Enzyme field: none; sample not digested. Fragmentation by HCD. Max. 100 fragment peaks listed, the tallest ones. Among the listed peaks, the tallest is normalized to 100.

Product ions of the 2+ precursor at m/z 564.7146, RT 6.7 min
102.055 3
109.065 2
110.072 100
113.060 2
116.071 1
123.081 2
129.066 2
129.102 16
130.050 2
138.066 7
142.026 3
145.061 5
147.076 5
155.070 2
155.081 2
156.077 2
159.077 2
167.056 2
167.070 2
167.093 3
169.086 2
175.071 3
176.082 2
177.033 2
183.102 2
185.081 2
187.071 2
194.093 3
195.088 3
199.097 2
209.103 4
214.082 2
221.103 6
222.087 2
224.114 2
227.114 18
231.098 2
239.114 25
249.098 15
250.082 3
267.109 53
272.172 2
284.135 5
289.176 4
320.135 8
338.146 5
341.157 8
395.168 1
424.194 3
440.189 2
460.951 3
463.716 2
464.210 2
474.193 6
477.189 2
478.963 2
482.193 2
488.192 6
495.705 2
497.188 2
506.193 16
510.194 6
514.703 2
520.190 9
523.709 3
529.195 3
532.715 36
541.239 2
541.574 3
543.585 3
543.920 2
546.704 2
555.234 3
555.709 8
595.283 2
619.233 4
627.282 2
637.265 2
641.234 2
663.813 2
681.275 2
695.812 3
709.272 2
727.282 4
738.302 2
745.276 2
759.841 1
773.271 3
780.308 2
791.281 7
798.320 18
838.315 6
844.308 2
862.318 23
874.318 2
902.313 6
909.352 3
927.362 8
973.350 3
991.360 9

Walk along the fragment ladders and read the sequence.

The precursor at m/z 564.7146, charge 2+, has a neutral mass of 1127.415 Da.

y series (read from the C-terminus; start 19.018, water plus a proton):
y2 227.114: +208.096 = a gap (could be A + H, in either order)
y3 284.135: +57.021 = G
y4 341.157: +57.022 = G
y5 488.192: +147.035 = M(+15.99)
y6 619.233: +131.041 = M
y8 791.281: +172.048 = a gap (could be D + G, in either order)
y9 862.318: +71.037 = A
y10 991.360: +129.042 = E
The gap from the last y ion to the whole peptide (MH+) is 137.06, which corresponds to H

b series, read from the N-terminus, beginning at a proton (1.007):
b2 267.109: +266.102 = a gap (could be E + H, in either order)
b3 338.146: +71.037 = A
b4 395.168: +57.022 = G
b5 510.194: +115.026 = D
b6 641.234: +131.040 = M
b? 902.313: +261.079 = a gap (could be M(+15.99) + N, in either order)
(MH+ - H2O) less the final b ion: 208.10 = a gap (could be A + H, in either order)

So far the sequence reads HEAGDMM[+15.9949]GG[gap 208.096], with masses in place of the unread parts.

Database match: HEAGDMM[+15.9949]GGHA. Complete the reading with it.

The gap of 208.096 is HA, calculated 208.096.
The peptide's calculated mass is 1127.412 Da.

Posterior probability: 0.99
Annotation: 102.06: E immonium, 110.07: H immonium, 129.07: internal AG, 167.09: internal GH-CO, 195.09: internal GH, 209.10: y2-H2O, 227.11: y2, 239.11: a2, 249.10: b2-H2O, 267.11: b2, 284.14: y3, 320.14: b3-H2O, 338.15: b3, 341.16: y4, 395.17: b4, 424.19: y5-CH4SO, 488.19: y5, 510.19: b5, 520.19: b10 2+, 532.72: prec-CH4SO 2+, 555.23: y6-CH4SO, 555.71: prec-H2O 2+, 619.23: y6, 641.23: b6, 727.28: y8-CH4SO, 773.27: y8-H2O, 791.28: y8, 798.32: y9-CH4SO, 838.32: b9-CH4SO, 844.31: y9-H2O, 862.32: y9, 874.32: a9, 902.31: b9, 927.36: y10-CH4SO, 973.35: y10-H2O, 991.36: y10